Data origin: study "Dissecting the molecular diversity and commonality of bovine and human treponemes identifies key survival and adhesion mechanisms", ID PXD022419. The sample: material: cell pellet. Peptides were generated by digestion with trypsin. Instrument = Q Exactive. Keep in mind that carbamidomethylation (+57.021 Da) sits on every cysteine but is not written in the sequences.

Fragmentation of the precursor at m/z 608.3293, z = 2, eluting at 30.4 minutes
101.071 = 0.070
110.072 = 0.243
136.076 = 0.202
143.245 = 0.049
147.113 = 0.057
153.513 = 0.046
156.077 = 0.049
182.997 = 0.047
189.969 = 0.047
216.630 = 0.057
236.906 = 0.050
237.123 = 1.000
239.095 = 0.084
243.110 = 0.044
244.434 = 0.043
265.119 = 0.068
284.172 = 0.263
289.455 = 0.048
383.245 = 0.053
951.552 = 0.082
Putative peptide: TYGANINVVHK, 0.90
Elemental formula: C54H86N16O16 | Error: +2.7 ppm | Explained intensity: 74% | Backbone bonds with an ion: 4 of 10 | From protein: ABC3 transporter permease protein domain-containing protein (HMPREF9195_02238, A0AA87NK90) | Neutral mass: 1214.644 Da | Order not fixed by the main ion series: T1-Y2, G3-V8
Fragment matches:
mz,ion
147.113,y1
284.172,y2
383.245,y3
265.119,b2
237.123,a2
243.110,internal GAN
110.072,immonium H
136.076,immonium Y